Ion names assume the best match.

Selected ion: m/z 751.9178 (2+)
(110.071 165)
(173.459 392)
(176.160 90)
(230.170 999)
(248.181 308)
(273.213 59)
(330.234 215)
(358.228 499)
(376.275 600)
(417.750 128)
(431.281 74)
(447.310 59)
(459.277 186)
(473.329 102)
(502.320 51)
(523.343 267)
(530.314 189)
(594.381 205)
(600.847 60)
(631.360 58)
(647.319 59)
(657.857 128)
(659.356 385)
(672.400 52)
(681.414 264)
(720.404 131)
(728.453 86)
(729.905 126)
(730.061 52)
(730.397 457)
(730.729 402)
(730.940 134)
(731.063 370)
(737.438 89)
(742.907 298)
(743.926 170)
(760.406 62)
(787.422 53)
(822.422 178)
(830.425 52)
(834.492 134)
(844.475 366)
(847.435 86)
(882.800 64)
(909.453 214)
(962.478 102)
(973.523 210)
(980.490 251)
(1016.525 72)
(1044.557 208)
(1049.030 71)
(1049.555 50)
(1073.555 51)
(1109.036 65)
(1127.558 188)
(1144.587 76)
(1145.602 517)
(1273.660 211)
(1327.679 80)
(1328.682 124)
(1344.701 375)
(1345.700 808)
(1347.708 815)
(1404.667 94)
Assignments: 230.170 whole tag; 330.234 a1; 358.228 b1; 376.275 y1; 431.281 a2; 459.277 b2; 502.320 a3; 523.343 y2; 530.314 b3; 594.381 y3; 631.360 a4; 659.356 b4; 681.414 y4; 742.907 p-H2O^2; 822.422 b5; 844.475 y5; 909.453 b6; 962.478 b7-H2O; 973.523 y6; 980.490 b7; 1044.557 y7; 1127.558 b8; 1145.602 y8
Candidate: (+229.16)-QTAEYSAFK(+229.16)
Posterior probability: 99%
Alternative assignments: none
Mods: a TMT 6/10/11-plex tag on the N-terminus and a TMT 6/10/11-plex tag on K9
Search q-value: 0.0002
Protein match: Outer dense fiber protein 2 (ODF2, Q5BJF6)
Precursor neutral mass: 1501.821 Da
Order not shown by the fragments: none

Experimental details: The sample was sourced from Homo sapiens. Experimental condition: material: sperm from semen; clinical group: normal. Digested with trypsin. Note that the data were acquired on Orbitrap Fusion with HCD fragmentation.